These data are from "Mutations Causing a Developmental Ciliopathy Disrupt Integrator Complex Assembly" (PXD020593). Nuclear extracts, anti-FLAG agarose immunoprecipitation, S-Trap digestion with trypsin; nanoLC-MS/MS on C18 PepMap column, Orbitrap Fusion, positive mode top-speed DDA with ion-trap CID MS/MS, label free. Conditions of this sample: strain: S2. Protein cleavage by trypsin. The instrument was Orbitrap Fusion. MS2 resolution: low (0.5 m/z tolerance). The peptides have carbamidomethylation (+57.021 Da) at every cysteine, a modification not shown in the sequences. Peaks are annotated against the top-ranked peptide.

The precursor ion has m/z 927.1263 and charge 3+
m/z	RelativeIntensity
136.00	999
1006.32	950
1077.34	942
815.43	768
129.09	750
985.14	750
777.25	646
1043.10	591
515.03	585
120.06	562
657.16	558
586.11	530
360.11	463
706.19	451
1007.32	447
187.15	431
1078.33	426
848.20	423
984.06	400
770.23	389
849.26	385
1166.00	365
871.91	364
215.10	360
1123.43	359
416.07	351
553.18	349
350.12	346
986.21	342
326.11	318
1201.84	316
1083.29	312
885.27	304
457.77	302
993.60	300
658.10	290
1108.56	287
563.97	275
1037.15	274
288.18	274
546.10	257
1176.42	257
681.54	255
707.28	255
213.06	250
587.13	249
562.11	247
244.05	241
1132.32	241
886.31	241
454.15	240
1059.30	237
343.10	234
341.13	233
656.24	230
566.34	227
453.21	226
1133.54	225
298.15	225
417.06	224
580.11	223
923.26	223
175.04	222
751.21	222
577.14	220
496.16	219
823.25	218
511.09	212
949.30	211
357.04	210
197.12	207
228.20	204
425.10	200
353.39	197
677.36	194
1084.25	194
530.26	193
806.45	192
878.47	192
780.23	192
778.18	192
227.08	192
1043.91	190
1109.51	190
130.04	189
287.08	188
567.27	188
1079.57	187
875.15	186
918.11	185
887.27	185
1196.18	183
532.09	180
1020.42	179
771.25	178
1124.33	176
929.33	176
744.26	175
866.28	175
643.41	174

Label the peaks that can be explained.
175.04 [y1], 288.18 [y2], 706.19 [y5], 777.25 [y6], 848.20 [y7], 949.30 [y8], 1006.32 [y9], 1077.34 [y10], 1176.42 [y11], 751.21 [y14++], 815.43 [y15++], 871.91 [y16++], 929.33 [y17++], 993.60 [y18++], 1043.10 [y19++], 1166.00 [y21++], 1201.84 [y22++], 215.10 [b2], 360.11 [b3-H2O], 878.47 [b16-H2O++], 350.12 [a3], 546.10 [y4 or b5-H2O], 1108.56 [y20++ or b21-H2O++], 136.00 [Y immonium], 707.28 [y5 isotope], 778.18 [y6 isotope], 1007.32 [y9 isotope], 1078.33 [y10 isotope]

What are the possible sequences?
LTYADMVQDIKPDIVAGTAACEEIR
Conf.: 99%

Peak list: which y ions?
y1, y2, y5, y6, y7, y8, y9, y10, y11, y14, y15, y16, y17, y18, y19, y21 and y22.